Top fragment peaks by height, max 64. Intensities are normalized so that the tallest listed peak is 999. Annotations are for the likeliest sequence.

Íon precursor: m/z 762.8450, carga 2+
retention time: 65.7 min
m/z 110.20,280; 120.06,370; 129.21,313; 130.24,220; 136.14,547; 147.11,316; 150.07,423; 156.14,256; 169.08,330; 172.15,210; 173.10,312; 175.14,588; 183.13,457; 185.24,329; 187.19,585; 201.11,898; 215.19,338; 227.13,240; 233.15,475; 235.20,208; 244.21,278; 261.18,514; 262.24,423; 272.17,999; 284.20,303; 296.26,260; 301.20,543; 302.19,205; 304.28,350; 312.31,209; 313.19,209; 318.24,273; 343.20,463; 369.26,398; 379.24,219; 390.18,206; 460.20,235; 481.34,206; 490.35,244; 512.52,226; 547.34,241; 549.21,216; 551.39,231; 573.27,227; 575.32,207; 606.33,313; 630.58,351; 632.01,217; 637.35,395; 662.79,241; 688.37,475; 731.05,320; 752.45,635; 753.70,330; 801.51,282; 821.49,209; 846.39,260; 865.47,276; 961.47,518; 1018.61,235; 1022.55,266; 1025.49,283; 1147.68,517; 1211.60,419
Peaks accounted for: {"y1 +R": 175.14, "y2 +P": 272.17, "y3 +A": 343.20, "y4 +F": 490.35, "y5 +M(ox)": 637.35, "y6 +D": 752.45, "y7 +L": 865.47, "y8 +C(cam)": 1025.49, "y10 +EG": 1211.60, "y10²⁺": 606.33, "y11²⁺ +I": 662.79, "b2 +EA": 201.11, "b2-H2O": 183.13, "b3-H2O": 296.26, "a2": 173.10, "immonium F": 120.06}
Peptide candidates:
1. EAIEGC(cam)LDM(ox)FAPR	near certain
Modified residues: carbamidomethylation on C6 and oxidation on M9
Elemental formula: C64H101N17O22S2
Calculated monoisotopic mass: 1523.6749 Da
Precursor mass error: +0.4 ppm
Bonds covered: 10 of 12
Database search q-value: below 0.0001
Protein: Uncharacterized protein (SPN3US_0022, G5DEB5)
Organism: Salmonella phage
Measured neutral mass: 1523.675 Da
Order taken from the database: E1-A2, E4-G5

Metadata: Organism of origin: Salmonella phage SPN3US. Sample conditions: material: cells; medium: M9CA medium with glucose. Cleavage enzyme: trypsin. Measured on Orbitrap Fusion Lumos. Fragment masses are of low resolution, good to about 0.5 m/z.